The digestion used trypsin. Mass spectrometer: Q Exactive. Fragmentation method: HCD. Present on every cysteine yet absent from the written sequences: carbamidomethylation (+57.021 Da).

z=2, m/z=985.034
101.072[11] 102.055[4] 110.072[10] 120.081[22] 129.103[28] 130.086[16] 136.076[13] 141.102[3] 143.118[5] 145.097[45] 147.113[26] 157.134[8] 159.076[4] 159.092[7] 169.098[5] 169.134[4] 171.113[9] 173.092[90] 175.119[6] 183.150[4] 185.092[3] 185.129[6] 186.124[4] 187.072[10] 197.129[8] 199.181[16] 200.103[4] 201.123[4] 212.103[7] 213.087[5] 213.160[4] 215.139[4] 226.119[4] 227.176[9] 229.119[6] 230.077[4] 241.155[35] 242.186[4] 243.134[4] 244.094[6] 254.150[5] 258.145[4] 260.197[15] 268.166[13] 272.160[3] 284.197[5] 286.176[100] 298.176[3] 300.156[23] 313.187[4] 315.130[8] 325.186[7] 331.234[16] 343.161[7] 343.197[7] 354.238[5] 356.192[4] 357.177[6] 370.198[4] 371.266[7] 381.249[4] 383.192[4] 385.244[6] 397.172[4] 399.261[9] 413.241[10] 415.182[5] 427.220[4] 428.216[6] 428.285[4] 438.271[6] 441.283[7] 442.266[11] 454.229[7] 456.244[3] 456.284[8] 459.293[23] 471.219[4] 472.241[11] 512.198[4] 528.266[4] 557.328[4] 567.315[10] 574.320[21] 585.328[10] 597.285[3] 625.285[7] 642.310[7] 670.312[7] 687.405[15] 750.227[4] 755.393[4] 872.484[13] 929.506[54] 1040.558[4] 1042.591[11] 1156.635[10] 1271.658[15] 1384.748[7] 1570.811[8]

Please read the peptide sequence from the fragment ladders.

From precursor m/z 985.034 and charge 2+, the neutral mass comes to 1968.053 Da.

Series: y; read from: C-terminus; start: water plus a proton (19.018):
y1 147.113: +128.095 = K
y2 260.197: +113.084 = L/I
y3 331.234: +71.037 = A
y4 459.293: +128.059 = Q
y5 574.320: +115.027 = D
y6 687.405: +113.085 = L/I
y8 872.484: +185.079 = a gap (could be A + N, or G + Q, in either order)
y9 929.506: +57.022 = G
y10 1042.591: +113.085 = L/I
y11 1156.635: +114.044 = N
y12 1271.658: +115.023 = D
y13 1384.748: +113.090 = L/I
y? 1570.811: +186.063 = a gap (could be W, or A + D, or E + G, in either order)
MH+ exceeds the last y ion by 398.25, corresponding to unidentified residues

b ladder as read from the N-terminus, with a proton (1.007) as the base:
b2 173.092: +172.085 = a gap (could be A + T, in either order)
b3 286.176: +113.084 = L/I
b4 399.261: +113.085 = L/I
b5 456.284: +57.023 = G
b6 585.328: +129.044 = E
b? 1040.558: +455.230 = unidentified residues

Reading, N- to C-terminus: <gap 172.085>LLGELDNLG<gap 185.079>LDQALK (unresolved stretches are given as masses). L stands for leucine or isoleucine, which have the same mass.

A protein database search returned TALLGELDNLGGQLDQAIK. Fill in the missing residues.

- TA: calculated 172.085, observed 172.085
- GQ: calculated 185.080, observed 185.079
The whole peptide comes to 1968.053 Da, against 1968.053 measured.

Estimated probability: 99%
What each peak is: 101.072 [immonium Q]; 102.055 [immonium E]; 129.103 [y1-H2O]; 130.086 [y1-NH3]; 143.118 [int LG-CO]; 145.097 [a2]; 147.113 [y1]; 157.134 [int AL-CO]; 159.076 [int GE-CO]; 171.113 [int LG]; 173.092 [b2]; 185.129 [int AL]; 187.072 [int GE]; 199.181 [int LL-CO]; 200.103 [int QA]; 201.123 [int LD-CO]; 215.139 [int EL-CO]; 227.176 [int LL]; 229.119 [int LD]; 230.077 [int DN]; 242.186 [y2-H2O]; 243.134 [int EL]; 244.094 [int DQ]; 260.197 [y2]; 268.166 [b3-H2O]; 284.197 [int LLG]; 286.176 [b3]; 300.156 [int LGE]; 313.187 [int QAI]; 315.130 [int DQA]; 331.234 [y3]; 343.161 [int LDN]; 356.192 [int LGGQ]; 357.177 [int QLD]; 371.266 [a4]; 381.249 [b4-H2O]; 399.261 [b4]; 413.241 [int LLGE]; 415.182 [int GELD]; 428.216 [int LDQA]; 428.285 [a5]; 438.271 [b5-H2O]; 441.283 [y4-H2O]; 442.266 [y4-NH3]; 456.244 [int LDNL]; 456.284 [b5]; 459.293 [y4]; 557.328 [a6]; 567.315 [b6-H2O]; 574.320 [y5]; 585.328 [b6]; 687.405 [y6]; 872.484 [y8]; 929.506 [y9]; 1040.558 [b10]; 1042.591 [y10]; 1156.635 [y11]; 1271.658 [y12]; 1384.748 [y13]; 1570.811 [y15]